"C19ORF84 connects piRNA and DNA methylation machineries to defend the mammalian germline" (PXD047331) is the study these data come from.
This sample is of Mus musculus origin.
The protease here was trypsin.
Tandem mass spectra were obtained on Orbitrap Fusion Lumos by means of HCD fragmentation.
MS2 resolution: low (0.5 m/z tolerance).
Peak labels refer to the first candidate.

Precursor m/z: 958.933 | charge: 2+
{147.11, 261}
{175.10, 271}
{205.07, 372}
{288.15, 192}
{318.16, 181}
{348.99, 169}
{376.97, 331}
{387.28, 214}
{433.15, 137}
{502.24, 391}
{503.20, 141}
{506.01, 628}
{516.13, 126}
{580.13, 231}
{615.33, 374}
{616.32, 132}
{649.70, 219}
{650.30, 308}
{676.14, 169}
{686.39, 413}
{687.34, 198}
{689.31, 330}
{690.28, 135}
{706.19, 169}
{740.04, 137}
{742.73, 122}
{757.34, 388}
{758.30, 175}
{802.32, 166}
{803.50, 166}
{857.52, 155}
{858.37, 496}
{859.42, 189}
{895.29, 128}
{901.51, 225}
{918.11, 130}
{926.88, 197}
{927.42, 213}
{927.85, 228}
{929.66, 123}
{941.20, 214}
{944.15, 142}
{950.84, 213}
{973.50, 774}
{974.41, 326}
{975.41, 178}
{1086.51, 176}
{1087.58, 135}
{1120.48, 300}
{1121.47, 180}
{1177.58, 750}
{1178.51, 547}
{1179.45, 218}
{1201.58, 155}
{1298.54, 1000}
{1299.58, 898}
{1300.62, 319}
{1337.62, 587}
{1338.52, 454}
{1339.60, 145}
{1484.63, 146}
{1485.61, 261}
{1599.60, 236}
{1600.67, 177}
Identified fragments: 175.10 = y1, 205.07 = b2, 288.15 = y2, 318.16 = b3, 387.28 = y3, 433.15 = b4, 502.24 = y4, 503.20 = y4 M+1, 580.13 = b5, 615.33 = y5, 616.32 = y5 M+1, 686.39 = y6, 687.34 = y6 M+1, 742.73 = y13++, 757.34 = y7, 758.30 = y7 M+1, 858.37 = y8, 859.42 = y8 M+1, 944.15 = b8, 950.84 = p-NH3++, 973.50 = y9, 974.41 = y9 M+1, 1120.48 = y10, 1121.47 = y10 M+1, 1177.58 = y11, 1178.51 = y11 M+1, 1337.62 = y12, 1338.52 = y12 M+1, 1484.63 = y13, 1599.60 = y14, 1600.67 = y14 M+1
Shortlist:
  GM(ox)LDM(ox)C(cam)GFDTAALDVIR (0.99)
Molecular formula: C79H129N21O28S3
Bond coverage: 15 of 16
From protein: RNA-binding protein Ro60 (RO60, O08848)
Protein positions: 515-531
Protein's organism: Mus musculus